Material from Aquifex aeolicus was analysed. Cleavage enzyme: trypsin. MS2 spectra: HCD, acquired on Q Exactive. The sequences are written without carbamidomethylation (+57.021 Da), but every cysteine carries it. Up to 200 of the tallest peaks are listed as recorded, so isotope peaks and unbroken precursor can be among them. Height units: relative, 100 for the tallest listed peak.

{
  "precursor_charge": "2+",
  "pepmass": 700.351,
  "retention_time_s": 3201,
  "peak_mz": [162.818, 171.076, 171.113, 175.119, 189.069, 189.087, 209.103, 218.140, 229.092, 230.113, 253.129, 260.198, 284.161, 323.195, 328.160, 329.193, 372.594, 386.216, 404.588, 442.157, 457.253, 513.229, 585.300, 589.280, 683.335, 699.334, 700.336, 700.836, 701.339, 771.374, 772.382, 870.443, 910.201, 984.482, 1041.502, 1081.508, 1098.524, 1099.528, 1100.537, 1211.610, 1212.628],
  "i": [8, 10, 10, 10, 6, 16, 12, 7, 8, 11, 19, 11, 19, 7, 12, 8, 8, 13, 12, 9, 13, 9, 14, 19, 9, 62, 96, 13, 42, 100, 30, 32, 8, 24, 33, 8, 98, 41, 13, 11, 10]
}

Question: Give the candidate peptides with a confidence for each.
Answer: STIGGNVAENAGGPR, high

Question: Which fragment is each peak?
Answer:
| m/z | ion |
|---|---|
| 171.076 | b2-H2O |
| 171.113 | int IG |
| 175.119 | y1 |
| 189.087 | b2 |
| 229.092 | int GGN |
| 284.161 | b3-H2O |
| 328.160 | int GGNV |
| 329.193 | y3 |
| 386.216 | y4 |
| 457.253 | y5 |
| 513.229 | b6-NH3 |
| 683.335 | b8-NH3 |
| 771.374 | y8 |
| 772.382 | y8 M+1 |
| 870.443 | y9 |
| 984.482 | y10 |
| 1041.502 | y11 |
| 1081.508 | y12-NH3 |
| 1098.524 | y12 |
| 1099.528 | y12 M+1 |
| 1100.537 | y12 M+2 |
| 1211.610 | y13 |

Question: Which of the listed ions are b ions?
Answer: b2.

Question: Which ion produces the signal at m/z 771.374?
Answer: mz=771.374; ion=y8; description=the last 8 residues (AENAGGPR), charge 1+

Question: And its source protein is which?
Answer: D-lactate dehydrogenase (dld1, O67645), residues 162 to 176.